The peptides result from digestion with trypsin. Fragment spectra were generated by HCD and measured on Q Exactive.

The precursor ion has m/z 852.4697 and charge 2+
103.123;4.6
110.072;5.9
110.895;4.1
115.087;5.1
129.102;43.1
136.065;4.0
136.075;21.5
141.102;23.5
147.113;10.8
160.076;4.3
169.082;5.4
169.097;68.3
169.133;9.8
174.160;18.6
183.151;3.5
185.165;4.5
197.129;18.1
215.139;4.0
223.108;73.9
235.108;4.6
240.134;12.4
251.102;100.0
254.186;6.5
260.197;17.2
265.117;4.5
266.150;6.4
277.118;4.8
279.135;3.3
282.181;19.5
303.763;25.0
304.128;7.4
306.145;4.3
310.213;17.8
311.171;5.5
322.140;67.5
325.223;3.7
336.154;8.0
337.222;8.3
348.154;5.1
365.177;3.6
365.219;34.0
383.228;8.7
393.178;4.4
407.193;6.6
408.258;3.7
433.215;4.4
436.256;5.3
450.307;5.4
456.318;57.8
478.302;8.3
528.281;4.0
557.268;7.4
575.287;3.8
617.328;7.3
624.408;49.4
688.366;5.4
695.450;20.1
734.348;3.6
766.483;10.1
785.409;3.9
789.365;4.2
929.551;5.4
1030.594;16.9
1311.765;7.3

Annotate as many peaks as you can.
251.102,b2
223.108,a2
169.097,internal AP
322.140,b3
456.318,y4
624.408,y6
129.102,y1-H2O
365.219,internal PAPV
141.102,internal AP-CO
136.075,imm. Y
695.450,y7
282.181,internal PAI
197.129,internal PV
310.213,internal PVI
260.197,y2
1030.594,y10
240.134,internal AAP
147.113,y1
766.483,y8
169.133,internal PV-CO
383.228,internal PAIT
478.302,internal PAPVI
336.154,internal TYA
304.128,b3-H2O
617.328,internal PAITYA
1311.765,y13
407.193,internal TYAA
266.150,internal PAP
311.171,internal AAPA
929.551,y9
235.108,internal YA
265.117,internal TY
393.178,b4
306.145,internal YAA
215.139,internal IT

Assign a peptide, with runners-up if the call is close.
SYAAPAITYAAPAPVIK
Estimated probability: 0.99

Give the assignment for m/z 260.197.
The m/z 260.197 peak is y2, meaning the last 2 residues (IK), charge 1+.

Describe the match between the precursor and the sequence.
The calculated value is m/z 852.4720, and the resulting error is -2.7 ppm.